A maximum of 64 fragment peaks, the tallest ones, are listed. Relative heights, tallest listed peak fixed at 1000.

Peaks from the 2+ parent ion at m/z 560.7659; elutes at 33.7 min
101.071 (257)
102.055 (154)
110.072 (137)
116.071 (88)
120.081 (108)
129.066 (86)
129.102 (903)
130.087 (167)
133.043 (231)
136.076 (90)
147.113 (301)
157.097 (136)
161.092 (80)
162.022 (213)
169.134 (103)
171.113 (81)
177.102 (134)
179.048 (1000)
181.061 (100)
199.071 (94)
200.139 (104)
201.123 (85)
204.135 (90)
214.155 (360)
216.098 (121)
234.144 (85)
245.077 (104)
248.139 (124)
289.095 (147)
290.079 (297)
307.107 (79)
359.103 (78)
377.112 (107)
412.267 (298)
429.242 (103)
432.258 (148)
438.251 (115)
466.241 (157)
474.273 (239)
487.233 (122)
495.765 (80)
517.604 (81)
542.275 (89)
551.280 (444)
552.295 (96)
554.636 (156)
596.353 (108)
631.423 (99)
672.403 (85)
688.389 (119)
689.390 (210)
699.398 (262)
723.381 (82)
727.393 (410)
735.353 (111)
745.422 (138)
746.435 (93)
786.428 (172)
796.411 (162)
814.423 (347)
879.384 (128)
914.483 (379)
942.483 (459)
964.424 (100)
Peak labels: y1 +C[Carbamidomethyl] (179.05); y2 +Q (307.11); b2 +GV (157.10); b4 +VR (412.27); b6 +PS (596.35); b7 +M (727.39); b8 +S (814.42); b9 +Q (942.48); y2-H2O (289.10); y2-NH3 (290.08); y3-NH3 (377.11); b8-H2O (796.41); a2 (129.10); a7 (699.40); a8 (786.43); a9 (914.48); immonium Q (101.07); immonium C(cam) (133.04)
Putative peptide: GVVRPSMSQC[Carbamidomethyl] - almost certain
Chemical formula: C44H77N15O15S2
Precursor error: +0.7 ppm
Matched intensity: 49%
Source protein: IQ motif and SEC7 domain-containing protein 1 (IQSEC1, Q6DN90)
Residues: 881-890
Measured neutral mass: 1119.517 Da
Cleavage: one end was not made by the enzyme

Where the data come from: Material from Homo sapiens was analysed. The digestion used trypsin. Fragmentation was carried out by HCD.